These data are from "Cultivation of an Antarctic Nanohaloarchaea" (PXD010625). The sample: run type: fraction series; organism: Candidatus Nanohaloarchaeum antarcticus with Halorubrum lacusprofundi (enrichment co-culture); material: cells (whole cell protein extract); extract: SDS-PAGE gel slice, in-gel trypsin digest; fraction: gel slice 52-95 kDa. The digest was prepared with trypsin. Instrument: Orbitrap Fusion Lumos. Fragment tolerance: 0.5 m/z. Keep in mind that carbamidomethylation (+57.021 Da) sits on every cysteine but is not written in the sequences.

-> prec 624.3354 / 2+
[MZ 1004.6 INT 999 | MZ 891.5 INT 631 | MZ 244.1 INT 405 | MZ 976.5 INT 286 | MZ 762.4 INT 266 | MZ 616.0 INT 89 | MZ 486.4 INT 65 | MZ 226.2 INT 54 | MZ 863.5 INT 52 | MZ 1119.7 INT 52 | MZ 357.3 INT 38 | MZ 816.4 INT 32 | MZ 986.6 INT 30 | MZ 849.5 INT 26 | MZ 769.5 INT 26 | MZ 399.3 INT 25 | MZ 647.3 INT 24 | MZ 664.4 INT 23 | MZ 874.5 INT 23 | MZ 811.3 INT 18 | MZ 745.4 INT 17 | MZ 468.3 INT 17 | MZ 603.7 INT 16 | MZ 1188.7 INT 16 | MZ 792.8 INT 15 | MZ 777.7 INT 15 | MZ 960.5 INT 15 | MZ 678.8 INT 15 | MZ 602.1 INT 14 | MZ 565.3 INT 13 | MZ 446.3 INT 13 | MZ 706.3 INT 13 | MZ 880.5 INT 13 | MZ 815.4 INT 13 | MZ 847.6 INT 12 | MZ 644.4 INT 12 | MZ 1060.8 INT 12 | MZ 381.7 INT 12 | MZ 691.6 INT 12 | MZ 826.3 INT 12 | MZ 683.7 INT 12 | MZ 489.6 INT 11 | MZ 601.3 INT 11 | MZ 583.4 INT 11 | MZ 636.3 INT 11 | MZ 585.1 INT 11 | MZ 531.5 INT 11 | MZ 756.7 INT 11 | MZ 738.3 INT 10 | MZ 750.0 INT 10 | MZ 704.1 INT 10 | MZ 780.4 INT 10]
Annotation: 226.2 [y2-H2O]; 244.1 [y2]; 357.3 [y3]; 399.3 [b3]; 486.4 [y4]; 647.3 [b5]; 762.4 [b6]; 849.5 [y7]; 863.5 [a7]; 874.5 [b7-NH3]; 891.5 [b7]; 976.5 [a8]; 986.6 [b8-H2O]; 1004.6 [b8]
Possible peptides:
* RIEFTDELPK [0.99]
Modified residues: none; Precursor mass error: +0.4 ppm; Backbone bonds with an ion: 5 of 9; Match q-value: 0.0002; Order taken from the database: R1-E3, F4-T5, P9-K10